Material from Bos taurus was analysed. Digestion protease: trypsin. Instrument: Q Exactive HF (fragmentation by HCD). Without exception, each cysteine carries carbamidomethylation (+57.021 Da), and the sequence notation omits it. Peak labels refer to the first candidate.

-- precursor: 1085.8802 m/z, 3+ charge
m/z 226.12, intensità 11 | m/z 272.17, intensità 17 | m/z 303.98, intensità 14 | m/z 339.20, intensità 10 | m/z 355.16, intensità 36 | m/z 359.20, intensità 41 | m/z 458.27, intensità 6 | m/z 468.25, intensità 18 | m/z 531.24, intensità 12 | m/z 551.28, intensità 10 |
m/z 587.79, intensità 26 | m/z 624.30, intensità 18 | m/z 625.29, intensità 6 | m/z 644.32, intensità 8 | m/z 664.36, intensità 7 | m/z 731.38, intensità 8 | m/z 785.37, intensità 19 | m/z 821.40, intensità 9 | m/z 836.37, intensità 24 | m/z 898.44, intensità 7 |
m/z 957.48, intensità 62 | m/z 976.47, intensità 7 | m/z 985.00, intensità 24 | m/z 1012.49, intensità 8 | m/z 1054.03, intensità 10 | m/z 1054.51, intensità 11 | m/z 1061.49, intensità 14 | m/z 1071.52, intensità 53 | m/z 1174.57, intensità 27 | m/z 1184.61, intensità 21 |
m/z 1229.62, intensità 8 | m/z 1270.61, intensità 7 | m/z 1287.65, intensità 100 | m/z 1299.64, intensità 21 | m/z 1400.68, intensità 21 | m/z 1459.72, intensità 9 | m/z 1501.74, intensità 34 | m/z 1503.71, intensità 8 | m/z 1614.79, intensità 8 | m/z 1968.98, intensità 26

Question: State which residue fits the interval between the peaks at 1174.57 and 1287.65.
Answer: The distance between the peaks is 113.08, which fits the residue mass of leucine or isoleucine (L/I), 113.08.

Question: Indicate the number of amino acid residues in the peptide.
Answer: It contains 28 residues.

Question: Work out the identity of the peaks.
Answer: 272.17 [y2]; 359.20 [y3]; 458.27 [y4]; 731.38 [y6]; 957.48 [y8]; 1071.52 [y9]; 1184.61 [y10]; 1299.64 [y11]; 1400.68 [y12]; 1501.74 [y13]; 1614.79 [y14]; 1968.98 [y17]; 985.00 [y17^2]; 624.30 [b5]; 836.37 [b7]; 1061.49 [b9]; 531.24 [b9^2]; 1174.57 [b10]; 587.79 [b10^2]; 1287.65 [b11]; 644.32 [b11^2]; 821.40 [b14^2]; 1054.51 [y9-NH3]; 976.47 [y17-NH3^2]; 1270.61 [b11-NH3]; 226.12 [int(PQ)]; 339.20 [int(PQL)]; 355.16 [int(PEQ)]; 468.25 [int(IPEQ)]; 551.28 [int(PDPQL)]

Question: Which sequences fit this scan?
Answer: {"MQHLNPDPQLIPEQITTDINPECLVSPR": "99%"}

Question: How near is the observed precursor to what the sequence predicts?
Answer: Error +3.8 ppm vs. calculated m/z 1085.8761.

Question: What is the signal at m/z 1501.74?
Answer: m/z 1501.74 corresponds to y13, i.e. the last 13 residues (TTDINPECLVSPR), charge 1+.

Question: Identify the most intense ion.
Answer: Ion: b11. m/z: 1287.65. Corresponds to the first 11 residues (MQHLNPDPQLI), charge 1+.